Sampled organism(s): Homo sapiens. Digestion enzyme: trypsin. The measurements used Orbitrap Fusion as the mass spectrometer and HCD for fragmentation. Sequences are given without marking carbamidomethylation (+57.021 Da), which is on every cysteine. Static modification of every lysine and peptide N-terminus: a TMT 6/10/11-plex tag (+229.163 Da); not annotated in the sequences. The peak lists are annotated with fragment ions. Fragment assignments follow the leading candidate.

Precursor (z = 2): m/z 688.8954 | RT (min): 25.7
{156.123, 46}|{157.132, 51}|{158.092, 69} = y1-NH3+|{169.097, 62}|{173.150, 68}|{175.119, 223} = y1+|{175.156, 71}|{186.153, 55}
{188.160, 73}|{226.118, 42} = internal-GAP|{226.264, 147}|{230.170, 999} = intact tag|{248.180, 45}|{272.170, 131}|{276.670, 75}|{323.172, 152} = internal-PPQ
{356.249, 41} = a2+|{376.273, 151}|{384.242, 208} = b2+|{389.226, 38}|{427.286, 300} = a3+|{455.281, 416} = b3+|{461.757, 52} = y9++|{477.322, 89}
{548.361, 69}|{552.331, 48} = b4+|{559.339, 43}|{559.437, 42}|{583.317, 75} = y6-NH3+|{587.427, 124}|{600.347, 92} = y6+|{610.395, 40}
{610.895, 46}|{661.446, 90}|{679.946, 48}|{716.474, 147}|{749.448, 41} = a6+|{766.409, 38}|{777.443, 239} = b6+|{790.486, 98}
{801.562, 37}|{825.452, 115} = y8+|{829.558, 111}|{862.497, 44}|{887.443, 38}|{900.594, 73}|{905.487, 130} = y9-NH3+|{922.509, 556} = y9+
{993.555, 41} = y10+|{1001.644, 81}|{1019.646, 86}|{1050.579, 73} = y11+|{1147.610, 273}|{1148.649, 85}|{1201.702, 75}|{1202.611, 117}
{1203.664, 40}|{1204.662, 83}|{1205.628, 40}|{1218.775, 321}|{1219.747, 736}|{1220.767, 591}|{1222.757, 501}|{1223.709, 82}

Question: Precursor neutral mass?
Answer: In daltons, 1375.776, from (m/z − 1.00728) × 2.

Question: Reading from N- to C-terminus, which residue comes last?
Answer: The residue is arginine (R).

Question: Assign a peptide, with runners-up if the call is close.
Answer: PGAPPQPAVSAR - 0.99